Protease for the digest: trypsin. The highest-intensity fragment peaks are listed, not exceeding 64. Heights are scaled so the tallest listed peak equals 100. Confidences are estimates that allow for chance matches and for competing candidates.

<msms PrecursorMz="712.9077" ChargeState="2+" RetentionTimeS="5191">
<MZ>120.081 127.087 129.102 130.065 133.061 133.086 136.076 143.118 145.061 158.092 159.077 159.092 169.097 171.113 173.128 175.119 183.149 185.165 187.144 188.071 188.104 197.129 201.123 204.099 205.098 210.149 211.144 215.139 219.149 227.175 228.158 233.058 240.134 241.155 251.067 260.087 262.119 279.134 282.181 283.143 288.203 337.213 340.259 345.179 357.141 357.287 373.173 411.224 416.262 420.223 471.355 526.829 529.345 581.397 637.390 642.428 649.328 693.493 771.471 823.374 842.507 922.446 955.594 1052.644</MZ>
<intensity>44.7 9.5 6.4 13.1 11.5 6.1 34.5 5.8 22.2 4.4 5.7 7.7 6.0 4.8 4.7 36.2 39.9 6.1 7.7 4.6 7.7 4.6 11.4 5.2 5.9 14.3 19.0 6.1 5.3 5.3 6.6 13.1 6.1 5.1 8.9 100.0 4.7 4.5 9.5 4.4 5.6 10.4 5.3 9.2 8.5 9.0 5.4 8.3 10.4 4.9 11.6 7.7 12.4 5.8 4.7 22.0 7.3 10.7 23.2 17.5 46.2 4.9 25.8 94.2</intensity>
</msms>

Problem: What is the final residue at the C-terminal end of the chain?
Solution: R, that is, arginine.

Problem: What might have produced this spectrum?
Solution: SGDLPLAELLLQR, very strong

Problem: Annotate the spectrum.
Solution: 145.06 b2; 158.09 y1-NH3; 175.12 y1; 183.15 int. LP-CO; 211.14 int. LP; 227.18 int. LL; 260.09 b3; 282.18 int. PLA; 340.26 int. LLL; 345.18 a4; 373.17 b4; 411.22 int. PLAE; 416.26 y3; 526.83 y9^2; 529.35 y4; 637.39 int. PLAELL; 642.43 y5; 771.47 y6; 842.51 y7; 955.59 y8; 1052.64 y9

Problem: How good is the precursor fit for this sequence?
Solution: Theory gives m/z 712.9090; the error is then -1.8 ppm.

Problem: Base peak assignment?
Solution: The peak at m/z 260.087 is the ion b3, which here means the first 3 residues (SGD), charge 1+.

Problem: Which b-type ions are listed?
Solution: b2, b3 and b4.

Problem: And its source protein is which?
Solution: Uncharacterized protein (PTSG_08036, F2UHT6, Salpingoeca rosetta), residues 48 to 60.